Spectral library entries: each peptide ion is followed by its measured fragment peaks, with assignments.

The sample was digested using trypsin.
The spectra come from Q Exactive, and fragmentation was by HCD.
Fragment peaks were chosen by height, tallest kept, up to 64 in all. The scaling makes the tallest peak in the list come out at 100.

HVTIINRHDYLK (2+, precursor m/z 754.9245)
- [1372.777,7] (y(11)+ isotope)
- [1371.775,6] (y(11)+)
- [1295.560,8]
- [1278.535,8]
- [1277.540,5]
- [1272.707,44] (y(10)+)
- [1255.690,8] (y(10)-NH3+)
- [1254.694,5] (y(10)-H2O+)
- [1171.660,7] (y(9)+)
- [1167.503,21]
- [1166.499,13]
- [1144.611,6]
- [1126.604,4]
- [1086.582,7] (b(9)+)
- [1066.453,20]
- [1065.451,10]
- [1058.575,7] (y(8)+)
- [979.421,6]
- [978.420,5]
- [945.492,5] (y(7)+)
- [850.453,8]
- [849.378,9]
- [746.415,6] (parent-H2O++ isotope)
- [745.914,5] (parent-H2O++)
- [734.350,6]
- [733.349,4]
- [682.370,6] (b(11)++ isotope)
- [681.868,5] (b(11)++)
- [639.278,10]
- [638.777,5]
- [625.326,11] (b(10)++)
- [622.350,4]
- [619.326,5]
- [618.320,4]
- [543.794,8] (b(9)++)
- [503.294,8]
- [423.260,7] (y(3)+)
- [406.127,7]
- [341.218,6]
- [338.182,9] (b(3)+)
- [277.085,7]
- [276.145,9]
- [260.197,6] (y(2)+)
- [259.075,5]
- [237.134,77] (b(2)+)
- [230.113,7]
- [228.134,5] (internal IN)
- [213.160,14]
- [213.087,7]
- [212.103,5]
- [209.140,100] (a(2)+)
- [195.076,4]
- [192.113,5]
- [185.165,35]
- [185.092,9]
- [175.119,15]
- [164.118,12]
- [147.113,18] (y(1)+)
- [138.066,9]
- [136.076,4] (immonium Y)
- [130.086,9] (y(1)-NH3+)
- [129.102,26] (y(1)-H2O+)
- [120.081,7]
- [110.072,75] (immonium H)
ID confidence: 99%

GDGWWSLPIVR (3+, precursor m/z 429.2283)
- [870.516,3] (y(7)+)
- [744.451,3]
- [743.438,5]
- [684.439,15] (y(6)+)
- [673.365,5]
- [597.407,4] (y(5)+)
- [536.204,3]
- [489.248,4]
- [485.177,3]
- [484.324,75] (y(4)+)
- [467.297,6] (y(4)-NH3+)
- [387.271,16] (y(3)+)
- [370.151,6]
- [359.028,21]
- [301.186,16]
- [288.202,3]
- [284.683,4]
- [274.187,13] (y(2)+)
- [257.160,8] (y(2)-NH3+)
- [256.165,4]
- [244.108,7]
- [242.665,31] (y(4)++)
- [230.078,2] (b(3)+)
- [216.113,5]
- [211.144,10]
- [208.953,13]
- [202.107,14]
- [201.123,5]
- [193.139,4]
- [187.144,3]
- [185.128,12]
- [185.071,3]
- [183.149,15]
- [183.091,5]
- [175.119,22] (y(1)+)
- [173.128,4]
- [173.056,9] (b(2)+)
- [170.060,9]
- [167.055,5]
- [159.091,40] (immonium W)
- [158.092,4] (y(1)-NH3+)
- [157.133,18]
- [147.113,6]
- [145.061,8] (a(2)+)
- [143.118,8]
- [143.094,7]
- [136.076,9]
- [132.081,6]
- [130.086,6]
- [130.065,100]
- [129.102,10]
- [127.050,17]
- [123.117,10]
- [120.081,12]
- [117.057,4]
- [115.087,3]
- [110.071,8]
- [104.053,4]
- [102.092,3]
- [101.071,5]
- [98.984,24]
- [91.928,6]
- [91.924,3]
- [91.058,3]
ID confidence: 99%

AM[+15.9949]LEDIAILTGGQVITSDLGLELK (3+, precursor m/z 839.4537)
- [1571.861,39]
- [1429.792,12] (y(14)+)
- [1187.688,22] (y(11)+)
- [1184.695,12]
- [1137.540,26]
- [1088.620,73] (y(10)+)
- [1077.556,22]
- [1047.536,19]
- [1022.519,22]
- [975.536,68] (y(9)+)
- [965.986,16]
- [900.467,18]
- [875.439,35]
- [874.486,21] (y(8)+)
- [873.437,35] (b(8)+)
- [787.449,16] (y(7)+)
- [786.434,17]
- [762.361,95]
- [760.353,48] (b(7)+)
- [744.350,12]
- [707.343,12]
- [689.318,17] (b(6)+)
- [672.428,22] (y(6)+)
- [647.336,24]
- [639.297,43]
- [633.806,13]
- [576.232,15] (b(5)+)
- [562.251,12]
- [559.344,21] (y(5)+)
- [524.271,23]
- [494.262,16]
- [457.240,13]
- [443.223,12]
- [432.244,20]
- [415.182,54]
- [395.228,25]
- [395.191,22]
- [389.239,12] (y(3)+)
- [371.228,12] (y(3)-H2O+)
- [344.144,12]
- [341.218,20] (internal QVI)
- [338.207,45]
- [332.163,14] (b(3)+)
- [326.170,18]
- [319.161,100]
- [302.098,28]
- [300.155,42] (internal DIA)
- [279.133,14]
- [260.196,17] (y(2)+)
- [244.165,16]
- [243.133,14]
- [243.108,19] (internal GGQ)
- [229.118,14]
- [227.102,30]
- [219.079,30] (b(2)+)
- [215.139,20]
- [204.134,23]
- [201.123,15]
- [197.128,14]
- [187.144,11]
- [187.071,27]
- [185.165,12]
- [183.149,12]
- [175.119,20]
ID confidence: 99%

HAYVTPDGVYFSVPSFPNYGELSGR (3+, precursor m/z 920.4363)
- [1436.684,5] (b(13)+)
- [1418.677,4] (b(13)-H2O+)
- [1378.642,5]
- [1323.634,100] (y(12)+)
- [1319.608,15] (b(12)-H2O+)
- [1306.614,6] (y(12)-NH3+)
- [1226.578,6] (y(11)+)
- [1139.548,5] (y(10)+)
- [1103.516,14] (b(10)+)
- [999.973,9]
- [999.470,6]
- [992.480,34] (y(9)+)
- [990.465,9]
- [983.477,7]
- [962.456,5]
- [947.457,7]
- [946.954,5]
- [940.452,45] (b(9)+)
- [924.444,5]
- [922.441,5] (b(9)-H2O+)
- [918.443,5]
- [889.932,5]
- [861.926,13]
- [841.384,16] (b(8)+)
- [836.390,7]
- [812.392,10]
- [807.413,6]
- [762.343,6]
- [754.878,33]
- [745.315,4]
- [744.331,5]
- [725.342,37]
- [698.335,12]
- [697.327,8]
- [662.321,9] (y(12)++)
- [646.247,8]
- [645.262,6]
- [628.235,5]
- [618.321,6] (y(6)+)
- [572.284,11] (b(5)+)
- [554.272,6] (b(5)-H2O+)
- [516.206,11]
- [499.177,13]
- [498.195,8]
- [496.744,5] (y(9)++)
- [481.167,7]
- [471.234,9] (b(4)+)
- [470.730,6] (b(9)++)
- [432.257,4] (y(4)+)
- [404.209,6]
- [401.179,5]
- [393.225,6]
- [384.151,9]
- [380.161,23]
- [372.167,5] (b(3)+)
- [358.136,6]
- [315.203,6]
- [314.150,7]
- [287.099,6]
- [283.144,5]
- [230.137,5]
- [230.114,6]
- [212.103,5] (internal PN)
- [209.103,8] (b(2)+)
ID confidence: 90%